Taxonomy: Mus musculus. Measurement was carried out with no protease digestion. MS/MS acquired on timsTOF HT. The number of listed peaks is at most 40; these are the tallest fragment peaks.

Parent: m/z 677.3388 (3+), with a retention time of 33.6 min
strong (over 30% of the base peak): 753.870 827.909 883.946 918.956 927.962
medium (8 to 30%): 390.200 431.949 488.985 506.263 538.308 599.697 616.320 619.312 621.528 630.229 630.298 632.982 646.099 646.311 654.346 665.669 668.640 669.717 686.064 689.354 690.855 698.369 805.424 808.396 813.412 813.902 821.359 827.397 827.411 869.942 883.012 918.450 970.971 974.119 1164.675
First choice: AKELTEEKETAFEFLSSA
Confidence: 90%
Next best: none
Theoretical neutral mass: 2028.9892 Da; Error: +2.7 ppm; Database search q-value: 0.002; From protein: Malate dehydrogenase, cytoplasmic (Mdh1, P14152); Location: 317-334
Peak labels: {"689.35": "b12²⁺", "753.87": "b13²⁺", "827.40": "b14²⁺", "883.95": "b15²⁺", "970.97": "b17²⁺", "506.26": "y5-H2O", "654.35": "b6-H2O", "918.45": "b16-H2O²⁺", "918.96": "b16-NH3²⁺", "390.20": "internal EFL"}